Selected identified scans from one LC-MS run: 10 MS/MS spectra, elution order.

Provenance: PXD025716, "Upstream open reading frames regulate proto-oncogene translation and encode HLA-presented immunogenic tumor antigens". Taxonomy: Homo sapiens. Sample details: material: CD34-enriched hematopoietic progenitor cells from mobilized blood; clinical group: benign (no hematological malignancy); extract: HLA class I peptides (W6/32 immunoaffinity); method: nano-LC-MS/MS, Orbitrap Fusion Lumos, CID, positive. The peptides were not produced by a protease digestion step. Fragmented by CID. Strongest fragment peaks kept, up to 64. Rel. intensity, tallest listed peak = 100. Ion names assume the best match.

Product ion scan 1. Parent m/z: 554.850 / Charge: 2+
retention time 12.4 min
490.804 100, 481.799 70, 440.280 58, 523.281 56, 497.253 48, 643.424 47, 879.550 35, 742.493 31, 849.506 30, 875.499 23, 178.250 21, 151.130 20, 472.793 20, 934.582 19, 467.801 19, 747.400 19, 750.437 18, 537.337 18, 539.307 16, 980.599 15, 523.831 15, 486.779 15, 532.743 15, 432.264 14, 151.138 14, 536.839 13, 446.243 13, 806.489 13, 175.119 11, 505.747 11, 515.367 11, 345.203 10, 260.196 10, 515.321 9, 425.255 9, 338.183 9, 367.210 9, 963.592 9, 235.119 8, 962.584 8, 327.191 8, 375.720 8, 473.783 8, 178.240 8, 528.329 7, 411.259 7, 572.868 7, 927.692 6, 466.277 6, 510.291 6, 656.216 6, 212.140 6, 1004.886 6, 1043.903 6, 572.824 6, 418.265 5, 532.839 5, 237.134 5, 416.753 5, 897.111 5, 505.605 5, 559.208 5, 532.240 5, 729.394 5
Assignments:
* 175.12 = y1
* 515.37 = y4
* 643.42 = y5
* 742.49 = y6
* 879.55 = y7
* 440.28 = y7 2+
* 980.60 = y8
* 490.80 = y8 2+
* 367.21 = b3
* 466.28 = b4
* 806.49 = b7
* 934.58 = b8
* 962.58 = y8-H2O
* 481.80 = y8-H2O 2+
* 212.14 = b2-H2O
* 237.13 = int HV
* 338.18 = int THV
* 963.59 = y8-H2O isotope
Peptide matches:
1. KTHVQVIKR [firm]
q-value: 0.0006

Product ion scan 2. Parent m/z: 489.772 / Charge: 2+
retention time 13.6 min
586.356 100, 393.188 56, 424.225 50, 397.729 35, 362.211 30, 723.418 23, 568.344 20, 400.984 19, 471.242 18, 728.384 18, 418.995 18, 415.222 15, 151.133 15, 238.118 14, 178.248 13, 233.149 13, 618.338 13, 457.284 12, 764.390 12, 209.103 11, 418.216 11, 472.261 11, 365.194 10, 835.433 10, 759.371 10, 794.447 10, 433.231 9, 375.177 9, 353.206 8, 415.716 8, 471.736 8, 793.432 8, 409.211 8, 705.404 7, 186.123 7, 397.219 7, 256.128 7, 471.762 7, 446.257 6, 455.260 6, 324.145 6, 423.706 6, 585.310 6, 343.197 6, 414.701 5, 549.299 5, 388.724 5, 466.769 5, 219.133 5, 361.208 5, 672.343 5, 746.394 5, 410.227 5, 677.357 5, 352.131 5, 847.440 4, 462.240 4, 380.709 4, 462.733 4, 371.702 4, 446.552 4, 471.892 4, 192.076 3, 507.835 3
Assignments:
* 233.15 = y2
* 361.21 = y3
* 586.36 = y5
* 723.42 = y6
* 362.21 = y6 2+
* 794.45 = y7
* 397.73 = y7 2+
* 446.26 = y8 2+
* 256.13 = b3
* 393.19 = b4
* 618.34 = b6
* 746.39 = b7
* 847.44 = b8
* 424.23 = b8 2+
* 343.20 = y3-H2O
* 568.34 = y5-H2O
* 705.40 = y6-H2O
* 353.21 = y6-H2O 2+
* 388.72 = y7-H2O 2+
* 238.12 = b3-H2O
* 375.18 = b4-H2O
* 728.38 = b7-H2O
* 415.22 = b8-H2O 2+
* 415.72 = b8-NH3 2+
* 365.19 = a4
* 209.10 = int AH
* 455.26 = int PKQT
Peptide matches:
1. SPAHPKQTL [firm]
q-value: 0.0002

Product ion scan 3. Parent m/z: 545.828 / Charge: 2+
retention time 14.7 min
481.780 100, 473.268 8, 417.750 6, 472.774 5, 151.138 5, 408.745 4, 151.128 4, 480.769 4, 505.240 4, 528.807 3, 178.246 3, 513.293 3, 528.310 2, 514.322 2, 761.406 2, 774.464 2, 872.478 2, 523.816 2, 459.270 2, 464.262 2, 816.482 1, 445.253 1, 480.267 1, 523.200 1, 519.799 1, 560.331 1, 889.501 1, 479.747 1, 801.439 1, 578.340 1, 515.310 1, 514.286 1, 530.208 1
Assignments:
* 578.34 = y4
* 816.48 = b7
* 408.75 = b7 2+
* 472.77 = b8 2+
* 560.33 = y4-H2O
* 889.50 = y7-NH3
* 445.25 = y7-NH3 2+
* 464.26 = b8-NH3 2+
Peptide matches:
1. ALATRFRQK [good]
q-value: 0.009

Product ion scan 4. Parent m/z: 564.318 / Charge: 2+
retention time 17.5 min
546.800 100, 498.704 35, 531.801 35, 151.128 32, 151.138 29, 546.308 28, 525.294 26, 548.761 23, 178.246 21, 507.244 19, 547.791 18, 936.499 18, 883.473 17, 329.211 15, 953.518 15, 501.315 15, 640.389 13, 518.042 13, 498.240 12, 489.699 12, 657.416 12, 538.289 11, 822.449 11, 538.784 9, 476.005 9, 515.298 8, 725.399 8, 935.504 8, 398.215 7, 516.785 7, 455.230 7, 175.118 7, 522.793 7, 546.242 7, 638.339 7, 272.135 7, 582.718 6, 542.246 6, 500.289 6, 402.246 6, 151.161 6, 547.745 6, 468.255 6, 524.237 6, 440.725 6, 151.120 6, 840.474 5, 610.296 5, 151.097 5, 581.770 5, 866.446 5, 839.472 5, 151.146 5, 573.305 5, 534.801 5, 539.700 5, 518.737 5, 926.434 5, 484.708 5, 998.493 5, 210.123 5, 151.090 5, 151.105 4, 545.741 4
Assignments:
* 175.12 = y1
* 402.25 = y3
* 501.32 = y4
* 657.42 = y5
* 329.21 = y5 2+
* 500.29 = y8 2+
* 839.47 = b7
* 953.52 = b8
* 272.14 = y2-NH3
* 640.39 = y5-NH3
* 883.47 = y7-NH3
* 210.12 = b2-H2O
* 610.30 = b5-NH3
* 822.45 = b7-NH3
* 935.50 = b8-H2O
* 468.26 = b8-H2O 2+
* 840.47 = b7 isotope
Peptide matches:
1. QVNERVLNR [firm]
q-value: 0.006

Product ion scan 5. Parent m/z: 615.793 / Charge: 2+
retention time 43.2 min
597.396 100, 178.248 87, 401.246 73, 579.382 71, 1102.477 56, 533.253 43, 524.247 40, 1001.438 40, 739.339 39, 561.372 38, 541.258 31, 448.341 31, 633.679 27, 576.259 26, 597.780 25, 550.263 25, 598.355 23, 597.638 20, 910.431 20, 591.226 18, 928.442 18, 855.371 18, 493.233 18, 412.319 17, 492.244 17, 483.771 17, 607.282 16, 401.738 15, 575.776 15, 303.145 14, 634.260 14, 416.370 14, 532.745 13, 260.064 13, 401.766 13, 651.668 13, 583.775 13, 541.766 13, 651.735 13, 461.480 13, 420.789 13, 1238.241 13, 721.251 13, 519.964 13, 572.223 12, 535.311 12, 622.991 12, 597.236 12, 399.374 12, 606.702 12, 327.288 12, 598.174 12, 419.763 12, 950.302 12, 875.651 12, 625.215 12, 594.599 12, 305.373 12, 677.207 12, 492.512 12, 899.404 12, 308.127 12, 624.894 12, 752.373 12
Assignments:
* 303.15 = y2
* 739.34 = y6
* 1001.44 = y8
* 1102.48 = y9
* 492.24 = b4
* 928.44 = b8
* 533.25 = b9 2+
* 910.43 = b8-H2O
* 524.25 = b9-H2O 2+
* 607.28 = precursor-NH3 2+
Peptide matches:
1. KTFDTTFSHF [firm]
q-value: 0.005

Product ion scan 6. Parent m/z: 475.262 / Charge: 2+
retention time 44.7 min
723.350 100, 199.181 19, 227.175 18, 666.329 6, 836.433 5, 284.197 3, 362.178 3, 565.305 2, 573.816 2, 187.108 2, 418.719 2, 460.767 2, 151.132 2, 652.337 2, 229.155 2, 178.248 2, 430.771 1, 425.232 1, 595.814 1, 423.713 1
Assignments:
* 666.33 = y6
* 723.35 = y7
* 362.18 = y7 2+
* 836.43 = y8
* 418.72 = y8 2+
* 227.18 = b2
* 284.20 = b3
* 187.11 = y2-NH3
* 199.18 = a2
Peptide matches:
1. ILGPMFSGK [good]
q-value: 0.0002

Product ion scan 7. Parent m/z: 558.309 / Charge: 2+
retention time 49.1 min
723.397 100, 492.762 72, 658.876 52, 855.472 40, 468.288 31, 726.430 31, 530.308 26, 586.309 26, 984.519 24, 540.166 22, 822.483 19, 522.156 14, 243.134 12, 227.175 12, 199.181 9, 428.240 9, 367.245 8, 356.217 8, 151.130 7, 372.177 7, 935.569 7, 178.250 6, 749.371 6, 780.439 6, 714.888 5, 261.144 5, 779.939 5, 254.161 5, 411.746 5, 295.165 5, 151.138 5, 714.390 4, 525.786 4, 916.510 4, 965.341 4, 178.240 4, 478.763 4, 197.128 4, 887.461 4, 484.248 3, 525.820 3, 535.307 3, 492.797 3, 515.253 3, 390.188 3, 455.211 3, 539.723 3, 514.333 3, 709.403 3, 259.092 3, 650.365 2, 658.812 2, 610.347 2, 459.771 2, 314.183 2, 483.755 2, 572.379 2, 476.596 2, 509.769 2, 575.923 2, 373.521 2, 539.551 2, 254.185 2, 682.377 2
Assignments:
* 261.14 = y2
* 390.19 = y3
* 586.31 = y5
* 749.37 = y6
* 254.16 = b2
* 367.25 = b3
* 530.31 = b4
* 314.18 = b5 2+
* 726.43 = b6
* 855.47 = b7
* 428.24 = b7 2+
* 984.52 = b8
* 492.76 = b8 2+
* 243.13 = y2-H2O
* 372.18 = y3-H2O
* 709.40 = b6-NH3
* 483.76 = b8-H2O 2+
* 484.25 = b8-NH3 2+
* 197.13 = int PV
* 259.09 = int EE
* 455.21 = int PVEE
Peptide matches:
1. RPIYPVEEL [firm]
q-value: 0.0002

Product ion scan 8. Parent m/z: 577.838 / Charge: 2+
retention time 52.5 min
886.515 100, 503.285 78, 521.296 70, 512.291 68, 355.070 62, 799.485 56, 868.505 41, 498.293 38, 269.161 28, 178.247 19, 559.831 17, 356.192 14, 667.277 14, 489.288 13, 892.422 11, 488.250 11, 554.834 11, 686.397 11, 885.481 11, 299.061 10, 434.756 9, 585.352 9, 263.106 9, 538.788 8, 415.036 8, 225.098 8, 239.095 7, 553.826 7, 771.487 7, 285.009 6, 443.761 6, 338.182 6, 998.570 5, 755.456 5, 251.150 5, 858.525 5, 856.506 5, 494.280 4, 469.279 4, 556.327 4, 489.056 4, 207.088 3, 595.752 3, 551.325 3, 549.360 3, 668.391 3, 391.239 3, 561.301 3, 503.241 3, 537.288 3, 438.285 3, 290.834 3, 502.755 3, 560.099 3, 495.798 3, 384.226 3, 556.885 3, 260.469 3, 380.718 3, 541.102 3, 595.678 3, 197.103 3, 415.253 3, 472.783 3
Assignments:
* 269.16 = y2
* 356.19 = y3
* 469.28 = y4
* 885.48 = y8
* 998.57 = y9
* 438.29 = b4
* 585.35 = b5
* 686.40 = b6
* 799.49 = b7
* 886.52 = b8
* 443.76 = b8 2+
* 512.29 = b9 2+
* 251.15 = y2-H2O
* 338.18 = y3-H2O
* 668.39 = b6-H2O
* 391.24 = b7-H2O 2+
* 868.51 = b8-H2O
* 434.76 = b8-H2O 2+
* 503.29 = b9-H2O 2+
* 771.49 = a7
* 858.53 = a8
* 197.10 = int SH-CO
* 207.09 = int SH-H2O
* 225.10 = int SH
Peptide matches:
1. RLPAFTLSHL [firm]
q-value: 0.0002

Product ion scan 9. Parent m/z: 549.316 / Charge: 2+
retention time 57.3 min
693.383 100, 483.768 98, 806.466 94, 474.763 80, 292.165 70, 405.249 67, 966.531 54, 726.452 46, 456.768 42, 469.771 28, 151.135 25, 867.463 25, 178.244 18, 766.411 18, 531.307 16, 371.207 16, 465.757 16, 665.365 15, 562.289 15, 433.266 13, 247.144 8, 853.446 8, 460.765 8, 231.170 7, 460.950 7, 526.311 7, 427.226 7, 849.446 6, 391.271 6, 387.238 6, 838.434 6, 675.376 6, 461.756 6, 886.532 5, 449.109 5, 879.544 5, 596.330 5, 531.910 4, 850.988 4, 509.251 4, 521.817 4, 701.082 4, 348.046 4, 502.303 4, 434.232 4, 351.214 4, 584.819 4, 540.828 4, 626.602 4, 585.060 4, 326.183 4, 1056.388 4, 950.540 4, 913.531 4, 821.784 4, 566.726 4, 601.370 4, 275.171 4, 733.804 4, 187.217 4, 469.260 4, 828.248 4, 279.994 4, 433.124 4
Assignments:
* 231.17 = y2
* 433.27 = y4
* 596.33 = y5
* 693.38 = y6
* 806.47 = y7
* 292.17 = b2
* 405.25 = b3
* 502.30 = b4
* 665.37 = b5
* 766.41 = b6
* 867.46 = b7
* 434.23 = b7 2+
* 966.53 = b8
* 483.77 = b8 2+
* 675.38 = y6-H2O
* 387.24 = b3-H2O
* 849.45 = b7-H2O
* 474.76 = b8-H2O 2+
* 562.29 = int PYTTV
Peptide matches:
1. YKIPYTTVL [firm]
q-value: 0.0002

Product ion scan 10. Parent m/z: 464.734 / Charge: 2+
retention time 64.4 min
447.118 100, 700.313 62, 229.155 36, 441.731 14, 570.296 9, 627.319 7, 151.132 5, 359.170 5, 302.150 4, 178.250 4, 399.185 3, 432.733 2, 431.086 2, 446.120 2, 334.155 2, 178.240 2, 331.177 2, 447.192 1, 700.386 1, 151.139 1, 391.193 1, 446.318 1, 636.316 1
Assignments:
* 229.16 = y2
* 570.30 = y5
* 627.32 = y6
* 302.15 = b3
* 359.17 = b4
* 700.31 = b7
* 636.32 = b7-CH4SO
* 331.18 = a4
* 432.73 = precursor-CH4SO 2+
Peptide matches:
1. GPFGPPM(ox)PL [good]
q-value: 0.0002